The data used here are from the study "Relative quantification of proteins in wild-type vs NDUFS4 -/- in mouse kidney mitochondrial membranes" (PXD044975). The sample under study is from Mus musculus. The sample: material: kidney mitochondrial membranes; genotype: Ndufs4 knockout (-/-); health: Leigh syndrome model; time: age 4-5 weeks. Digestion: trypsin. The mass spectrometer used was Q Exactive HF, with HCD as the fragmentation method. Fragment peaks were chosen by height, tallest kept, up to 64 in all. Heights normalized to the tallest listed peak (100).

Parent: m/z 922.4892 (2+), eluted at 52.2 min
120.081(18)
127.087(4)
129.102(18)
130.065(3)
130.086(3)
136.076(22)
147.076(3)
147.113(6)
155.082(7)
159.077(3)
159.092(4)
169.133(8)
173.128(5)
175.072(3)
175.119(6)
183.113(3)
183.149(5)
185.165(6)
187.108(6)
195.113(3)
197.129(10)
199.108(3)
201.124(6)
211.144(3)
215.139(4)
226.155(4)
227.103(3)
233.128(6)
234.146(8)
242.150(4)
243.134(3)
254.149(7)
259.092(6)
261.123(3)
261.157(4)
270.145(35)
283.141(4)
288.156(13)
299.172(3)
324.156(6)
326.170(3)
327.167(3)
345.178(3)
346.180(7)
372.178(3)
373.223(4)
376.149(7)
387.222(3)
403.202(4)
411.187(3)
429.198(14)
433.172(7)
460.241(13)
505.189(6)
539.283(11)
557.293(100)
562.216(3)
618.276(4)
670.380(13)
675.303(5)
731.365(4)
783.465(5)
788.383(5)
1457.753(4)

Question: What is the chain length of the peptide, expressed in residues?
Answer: Residue count: 17.

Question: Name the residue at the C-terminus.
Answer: The residue is lysine (K).

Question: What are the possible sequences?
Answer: {"SSIVGPYDEIILPPESK": "99%"}

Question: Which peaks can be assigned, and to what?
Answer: 127.087 -> int(GP-CO); 129.102 -> y1-H2O; 130.086 -> y1-NH3; 136.076 -> immonium Y; 147.076 -> a2; 147.113 -> y1; 155.082 -> int(GP); 173.128 -> int(SI-CO); 175.072 -> b2; 183.113 -> int(SI-H2O); 183.149 -> int(LP-CO); 195.113 -> int(PP); 199.108 -> int(PE-CO); 201.124 -> int(SI); 211.144 -> int(LP); 215.139 -> int(EI-CO); 227.103 -> int(PE); 233.128 -> int(PY-CO); 234.146 -> y2; 243.134 -> int(EI); 254.149 -> int(VGP); 261.123 -> int(PY); 270.145 -> b3-H2O; 288.156 -> b3; 324.156 -> int(PPE); 345.178 -> y3-H2O; 376.149 -> int(PYD); 387.222 -> b4; 411.187 -> int(PPES); 433.172 -> int(GPYD); 460.241 -> y4; 539.283 -> y5-H2O; 557.293 -> y5; 618.276 -> int(PYDEI); 670.380 -> y6; 731.365 -> int(PYDEII); 783.465 -> y7; 1457.753 -> y13

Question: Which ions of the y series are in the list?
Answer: y1, y2, y4, y5, y6, y7 and y13.

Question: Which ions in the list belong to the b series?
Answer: b2, b3 and b4.

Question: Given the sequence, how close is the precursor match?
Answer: theoretical_mz=922.4880; error=+1.3 ppm.

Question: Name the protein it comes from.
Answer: Oxaloacetate tautomerase Fahd2a, mitochondrial (Fahd2a, Q3TC72), residues 138 to 154.